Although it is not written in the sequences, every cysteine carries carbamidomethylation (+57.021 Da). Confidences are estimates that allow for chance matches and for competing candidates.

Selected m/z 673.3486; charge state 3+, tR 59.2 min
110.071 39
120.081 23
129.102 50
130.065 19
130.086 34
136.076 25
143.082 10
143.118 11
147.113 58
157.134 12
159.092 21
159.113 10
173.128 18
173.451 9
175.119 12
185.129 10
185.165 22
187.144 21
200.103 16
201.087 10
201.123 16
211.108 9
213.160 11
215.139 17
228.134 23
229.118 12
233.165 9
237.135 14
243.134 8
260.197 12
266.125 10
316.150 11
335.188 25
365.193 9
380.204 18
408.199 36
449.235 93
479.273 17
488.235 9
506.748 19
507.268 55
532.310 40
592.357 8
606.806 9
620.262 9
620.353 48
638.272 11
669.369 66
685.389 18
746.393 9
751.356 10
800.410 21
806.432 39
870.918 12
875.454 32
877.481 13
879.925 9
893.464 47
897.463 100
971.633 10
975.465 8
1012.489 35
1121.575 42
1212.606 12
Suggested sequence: AAGAHVLWSIDPMHGNTIK
Probability correct: 99%
Could also be: -
Modified residues: none
Theoretical neutral mass: 2017.0204 Da
Precursor error: +1.8 ppm
Share of listed intensity explained: 81%
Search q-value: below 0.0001
Observed mass: 2017.024 Da
Residues whose order the peaks leave open: A4-H5, G15-T17
Interpreted peaks: 897.46: y8 | 449.24: y8(2+) | 669.37: y6 | 147.11: y1 | 507.27: b6 | 129.10: y1-18 | 620.35: b7 | 893.46: b9 | 1121.58: b11 | 532.31: y5 | 110.07: imm H | 806.43: b8 | 408.20: b5 | 1012.49: y9 | 130.09: y1-17 | 875.45: b9-18 | 335.19: y6(2+) | 185.17: VL-28 internal | 159.09: imm W | 800.41: y7 | 187.14: TI-28 internal | 506.75: y9(2+) | 173.13: SI-28 internal | 380.20: a5 | 479.27: a6 | 215.14: TI internal | 200.10: b3 | 201.12: SI internal | 237.14: HV internal | 1212.61: y11 | 260.20: y2 | 229.12: ID internal | 870.92: b17-18(2+) | 316.15: SID internal | 638.27: PMHGNT internal | 213.16: VL internal | 143.08: b2 | 266.13: GAH internal | 879.93: b17(2+) | 606.81: y11(2+) | 365.19: GAHV internal | 592.36: a7

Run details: The study covers Sulfurospirillum multivorans and Sulfurospirillum cavolei NBRC 109482. Recorded for this sample: material: cells; extract: crude extract, short SDS gel cleanup. Peptides were produced with trypsin as the protease. Spectra were recorded on Orbitrap Fusion using HCD fragmentation.